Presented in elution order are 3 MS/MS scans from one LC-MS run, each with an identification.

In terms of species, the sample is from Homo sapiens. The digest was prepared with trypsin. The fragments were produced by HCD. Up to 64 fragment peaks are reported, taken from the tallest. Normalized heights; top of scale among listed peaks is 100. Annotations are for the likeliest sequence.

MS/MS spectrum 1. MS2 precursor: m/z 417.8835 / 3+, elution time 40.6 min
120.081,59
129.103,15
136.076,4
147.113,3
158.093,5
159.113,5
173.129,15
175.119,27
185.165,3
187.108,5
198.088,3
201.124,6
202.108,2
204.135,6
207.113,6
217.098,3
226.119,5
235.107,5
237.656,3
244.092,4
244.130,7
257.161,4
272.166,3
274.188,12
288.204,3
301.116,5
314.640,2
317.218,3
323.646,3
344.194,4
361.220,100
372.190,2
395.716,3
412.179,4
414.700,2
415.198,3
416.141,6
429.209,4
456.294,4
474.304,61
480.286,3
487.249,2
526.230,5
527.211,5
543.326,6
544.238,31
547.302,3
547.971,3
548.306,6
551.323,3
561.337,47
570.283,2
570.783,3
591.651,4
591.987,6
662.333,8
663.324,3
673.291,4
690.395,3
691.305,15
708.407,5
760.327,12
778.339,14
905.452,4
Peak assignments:
| m/z | ion |
|---|---|
| 175.119 | y1 +R |
| 274.188 | y2 +V |
| 361.220 | y3 +S |
| 474.304 | y4 +L |
| 237.656 | y4 2+ |
| 561.337 | y5 +S |
| 708.407 | y6 +F |
| 244.130 | b2 +KN[+0.9840] |
| 372.190 | b3 +Q |
| 429.209 | b4 +G |
| 544.238 | b5 +D |
| 691.305 | b6 +F |
| 778.339 | b7 +S |
| 158.093 | y1-NH3 |
| 257.161 | y2-NH3 |
| 456.294 | y4-H2O |
| 543.326 | y5-H2O |
| 272.166 | y5-H2O 2+ |
| 690.395 | y6-H2O |
| 226.119 | b2-H2O |
| 412.179 | b4-NH3 |
| 526.230 | b5-H2O |
| 527.211 | b5-NH3 |
| 673.291 | b6-H2O |
| 760.327 | b7-H2O |
| 344.194 | a3 |
| 159.113 | int(SV-CO) |
| 173.129 | int(SL-CO) |
| 187.108 | int(SV) |
| 201.124 | int(SL) |
| 207.113 | int(FS-CO) |
| 217.098 | int(FS-H2O) |
| 235.107 | int(FS) |
| 244.092 | int(N[+0.9840]Q) |
| 301.116 | int(N[+0.9840]QG) |
| 416.141 | int(N[+0.9840]QGD) |
| 120.081 | imm. F |
Assignment: KN[+0.9840]QGDFSLSVR
P(correct): 90%
Competing matches: KNQ[+0.9840]GDFSLSVR (prob. 5%)
The doubt is over which residue is modified.

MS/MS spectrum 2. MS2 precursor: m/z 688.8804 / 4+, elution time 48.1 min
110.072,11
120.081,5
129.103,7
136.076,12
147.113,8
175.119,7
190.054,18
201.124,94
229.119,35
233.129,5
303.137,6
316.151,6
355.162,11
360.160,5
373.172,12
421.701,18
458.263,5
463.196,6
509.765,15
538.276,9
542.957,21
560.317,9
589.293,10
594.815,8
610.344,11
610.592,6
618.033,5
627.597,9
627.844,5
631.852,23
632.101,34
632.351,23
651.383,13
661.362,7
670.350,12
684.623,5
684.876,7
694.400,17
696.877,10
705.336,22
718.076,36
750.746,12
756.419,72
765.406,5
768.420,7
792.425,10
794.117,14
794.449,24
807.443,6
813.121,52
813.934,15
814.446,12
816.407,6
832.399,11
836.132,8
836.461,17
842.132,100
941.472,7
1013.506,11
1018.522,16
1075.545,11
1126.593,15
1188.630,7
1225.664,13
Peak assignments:
| m/z | ion |
|---|---|
| 175.119 | y1 +R |
| 651.383 | y18 3+ |
| 694.400 | y19 3+ +E |
| 718.076 | y20 3+ +A |
| 756.419 | y21 3+ +D |
| 794.117 | y22 3+ +L |
| 813.121 | y23 3+ +G |
| 842.132 | y24 3+ +S |
| 631.852 | y24 4+ |
| 229.119 | b2 +DL |
| 316.151 | b3 +S |
| 373.172 | b4 +G |
| 458.263 | y8-H2O 2+ |
| 355.162 | b4-H2O |
| 201.124 | a2 |
| 684.623 | precursor-NH3 4+ |
| 110.072 | imm. H |
| 120.081 | imm. F |
| 632.101 | y24 4+ iso1 |
| 632.351 | y24 4+ iso2 |
| 684.876 | precursor-NH3 4+ iso1 |
| 794.449 | y22 3+ iso1 |
Assignment: DLSGLDAETLLKGRGVHGSFLARPSR
P(correct): 90%

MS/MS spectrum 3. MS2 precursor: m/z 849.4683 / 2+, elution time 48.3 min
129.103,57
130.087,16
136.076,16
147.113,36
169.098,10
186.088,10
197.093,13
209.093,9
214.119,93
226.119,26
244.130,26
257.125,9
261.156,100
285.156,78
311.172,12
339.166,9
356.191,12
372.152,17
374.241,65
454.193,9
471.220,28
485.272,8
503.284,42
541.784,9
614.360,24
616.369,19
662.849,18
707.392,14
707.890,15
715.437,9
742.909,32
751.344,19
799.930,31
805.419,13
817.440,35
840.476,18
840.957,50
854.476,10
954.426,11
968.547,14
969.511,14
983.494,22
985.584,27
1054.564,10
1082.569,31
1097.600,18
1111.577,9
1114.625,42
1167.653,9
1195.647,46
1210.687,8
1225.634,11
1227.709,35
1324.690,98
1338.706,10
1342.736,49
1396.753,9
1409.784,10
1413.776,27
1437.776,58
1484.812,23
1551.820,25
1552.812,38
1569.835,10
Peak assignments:
| m/z | ion |
|---|---|
| 147.113 | y1 +K |
| 261.156 | y2 +N |
| 374.241 | y3 +L |
| 503.284 | y4 +E |
| 616.369 | y5 +L |
| 715.437 | y6 +V |
| 985.584 | y8 +NR |
| 1114.625 | y9 +E |
| 1227.709 | y10 +I |
| 614.360 | y10 2+ |
| 1342.736 | y11 +D |
| 1413.776 | y12 +A |
| 707.392 | y12 2+ |
| 1484.812 | y13 +A |
| 742.909 | y13 2+ |
| 799.930 | y14 2+ +N |
| 214.119 | b2 +VN |
| 285.156 | b3 +A |
| 356.191 | b4 +A |
| 471.220 | b5 +D |
| 983.494 | b9 |
| 1082.569 | b10 +V |
| 541.784 | b10 2+ |
| 1195.647 | b11 +L |
| 1324.690 | b12 +E |
| 662.849 | b12 2+ |
| 1437.776 | b13 +L |
| 1551.820 | b14 +N |
| 129.103 | y1-H2O |
| 130.087 | y1-NH3 |
| 244.130 | y2-NH3 |
| 485.272 | y4-H2O |
| 968.547 | y8-NH3 |
| 1097.600 | y9-NH3 |
| 1210.687 | y10-NH3 |
| 1396.753 | y12-NH3 |
| 197.093 | b2-NH3 |
| 339.166 | b4-NH3 |
| 454.193 | b5-NH3 |
| 1054.564 | a10 |
| 1167.653 | a11 |
| 1409.784 | a13 |
| 840.957 | precursor-NH3 2+ |
| 186.088 | int(NA) |
| 257.125 | int(NAA) |
| 372.152 | int(NAAD) |
| 707.890 | y12 2+ iso1 |
| 1552.812 | b14 iso1 |
Assignment: VNAADIENRVLELNK
P(correct): 99%